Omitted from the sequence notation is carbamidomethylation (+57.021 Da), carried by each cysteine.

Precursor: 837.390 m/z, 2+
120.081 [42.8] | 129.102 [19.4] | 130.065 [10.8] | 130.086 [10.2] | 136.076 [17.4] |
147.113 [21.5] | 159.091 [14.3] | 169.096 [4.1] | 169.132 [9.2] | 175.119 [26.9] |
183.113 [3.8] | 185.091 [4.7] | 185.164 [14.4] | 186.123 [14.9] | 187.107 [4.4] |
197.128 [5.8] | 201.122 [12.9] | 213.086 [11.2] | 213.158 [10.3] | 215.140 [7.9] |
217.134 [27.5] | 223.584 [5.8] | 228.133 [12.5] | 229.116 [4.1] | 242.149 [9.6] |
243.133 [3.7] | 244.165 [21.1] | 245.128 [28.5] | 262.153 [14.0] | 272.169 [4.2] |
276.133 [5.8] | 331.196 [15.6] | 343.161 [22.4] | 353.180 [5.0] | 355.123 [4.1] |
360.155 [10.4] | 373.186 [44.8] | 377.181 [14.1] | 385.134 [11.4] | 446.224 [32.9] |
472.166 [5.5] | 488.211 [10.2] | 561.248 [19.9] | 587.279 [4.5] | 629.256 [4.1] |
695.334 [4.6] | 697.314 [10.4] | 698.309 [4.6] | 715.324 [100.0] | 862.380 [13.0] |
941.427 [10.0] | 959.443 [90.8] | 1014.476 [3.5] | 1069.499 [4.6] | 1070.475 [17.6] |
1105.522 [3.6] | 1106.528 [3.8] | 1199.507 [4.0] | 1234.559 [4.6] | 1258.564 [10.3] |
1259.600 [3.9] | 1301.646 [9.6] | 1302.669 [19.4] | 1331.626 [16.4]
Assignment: LNDPFQPFPGN[Deamidated]DSPK, probability 0.98
Mods: deamidation on N11; Theoretical neutral mass: 1672.7733 Da; Share of listed intensity explained: 70%; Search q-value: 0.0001; From protein: Epidermal growth factor receptor substrate 15 (Eps15, P42567); Organism: Mus musculus; Order taken from the database: L1-N2, Q6-P7, P9-G10
Labelled peaks: 120.081 imm. F, 129.102 y1-H2O+, 130.086 y1-NH3+, 147.113 y1+, 185.091 int. SP, 213.086 int. DP, 217.134 int. PF-CO, 228.133 b2+, 244.165 y2+, 245.128 int. PF, 276.133 int. FQ, 331.196 y3+, 343.161 b3+, 360.155 int. DPF, 373.186 int. PFQ, 385.134 int. PGN[Deamidated]D, 446.224 y4+, 472.166 int. PGN[Deamidated]DS, 488.211 int. DPFQ, 561.248 y5+, 587.279 b5+, 629.256 int. PFPGN[Deamidated]D, 697.314 y7-H2O+, 698.309 b6-NH3+, 715.324 y7+, 862.380 y8+, 941.427 y9-H2O+, 959.443 b8+, 1069.499 y10-H2O+, 1070.475 y10-NH3+, 1234.559 y11+, 1331.626 y12+

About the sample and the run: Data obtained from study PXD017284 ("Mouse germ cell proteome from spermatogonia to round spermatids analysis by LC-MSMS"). Species of origin: Mus musculus. Recorded for this sample: material: male germ cells; fraction: fraction 1. Peptides were generated by digestion with trypsin. For these measurements the instrument was Q Exactive HF and fragmentation was done by HCD.